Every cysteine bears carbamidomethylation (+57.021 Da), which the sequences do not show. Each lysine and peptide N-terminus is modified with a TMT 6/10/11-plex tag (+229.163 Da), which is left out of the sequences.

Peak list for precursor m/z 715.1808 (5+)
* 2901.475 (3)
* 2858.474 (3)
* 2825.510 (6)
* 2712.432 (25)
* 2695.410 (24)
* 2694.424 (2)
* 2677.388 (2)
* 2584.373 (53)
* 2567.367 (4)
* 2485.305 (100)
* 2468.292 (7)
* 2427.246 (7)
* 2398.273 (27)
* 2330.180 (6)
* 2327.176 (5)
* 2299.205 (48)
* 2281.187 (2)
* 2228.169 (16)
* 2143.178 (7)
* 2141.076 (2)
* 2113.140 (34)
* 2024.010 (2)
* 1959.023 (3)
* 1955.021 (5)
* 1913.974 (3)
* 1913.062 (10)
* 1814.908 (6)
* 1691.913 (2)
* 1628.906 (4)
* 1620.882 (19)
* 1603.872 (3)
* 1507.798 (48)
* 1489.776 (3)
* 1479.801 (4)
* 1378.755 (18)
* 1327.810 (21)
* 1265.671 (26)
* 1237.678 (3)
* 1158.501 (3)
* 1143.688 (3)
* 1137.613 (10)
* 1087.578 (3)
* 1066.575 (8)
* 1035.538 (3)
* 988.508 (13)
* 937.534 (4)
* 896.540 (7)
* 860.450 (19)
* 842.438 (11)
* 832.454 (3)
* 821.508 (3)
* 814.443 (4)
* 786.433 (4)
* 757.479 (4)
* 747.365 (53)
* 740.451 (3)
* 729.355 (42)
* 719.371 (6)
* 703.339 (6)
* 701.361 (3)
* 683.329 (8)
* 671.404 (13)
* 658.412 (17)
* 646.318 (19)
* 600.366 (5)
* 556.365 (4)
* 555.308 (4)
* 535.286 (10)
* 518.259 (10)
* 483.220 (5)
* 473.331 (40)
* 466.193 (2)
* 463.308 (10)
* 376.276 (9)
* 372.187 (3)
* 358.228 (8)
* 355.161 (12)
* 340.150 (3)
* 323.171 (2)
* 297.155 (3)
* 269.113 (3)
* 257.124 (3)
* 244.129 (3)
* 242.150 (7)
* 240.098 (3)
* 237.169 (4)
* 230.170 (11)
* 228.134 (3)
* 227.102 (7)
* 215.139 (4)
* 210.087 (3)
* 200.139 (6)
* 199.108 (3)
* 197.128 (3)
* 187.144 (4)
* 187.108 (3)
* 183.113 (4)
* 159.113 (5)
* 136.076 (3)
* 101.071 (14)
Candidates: {"QCQTLQVSVADAEQRGEN[+0.9840]ALKDAHSK": "95%"}
Modified residues: deamidation on N18
Formula: C141[13C]12H254N41[15N]3O51S
Calculated mass: 3570.8669 Da
Mass error: +0.2 ppm
Cleavages seen: 20 of 25
Source protein: Keratin, type II cytoskeletal 4 (KRT4, P19013)
Position in protein: 375-400
Marked peaks:
101.071	immonium Q
159.113	internal-VS-CO
187.108	internal-VS
187.144	internal-TL-CO
197.128	internal-TL-H2O
200.139	internal-QV-CO
215.139	internal-TL
228.134	internal-QV
230.170	cleaved tag
242.150	internal-LQ
358.228	b1
376.276	y1
463.308	y2
518.259	b2
600.366	y3
646.318	b3
671.404	y4
719.371	a4
729.355	b4-H2O
747.365	b4
786.433	y5
832.454	a5
842.438	b5-H2O
860.450	b5
988.508	b6
1087.578	b7
1143.688	y6
1327.810	y8
1628.906	y11
1913.062	y13
2113.140	y15
2228.169	y16
2281.187	y17-H2O
2299.205	y17
2398.273	y18
2468.292	y19-NH3
2485.305	y19
2567.367	y20-NH3
2584.373	y20
2694.424	y21-H2O
2695.410	y21-NH3
2712.432	y21
2825.510	y22
2901.475	b22

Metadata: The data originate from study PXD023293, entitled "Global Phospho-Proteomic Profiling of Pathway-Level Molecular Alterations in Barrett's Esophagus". Organism: Homo sapiens. Experimental condition: material: esophageal biopsy; multiplexed: Barrett's esophagus, paired adjacent normal and non-Barrett's control biopsies. enzyme=trypsin. Spectra were acquired on Q Exactive HF-X. These are deconvoluted peaks, so an ion of higher charge, the precursor included, can appear at its 1+ m/z.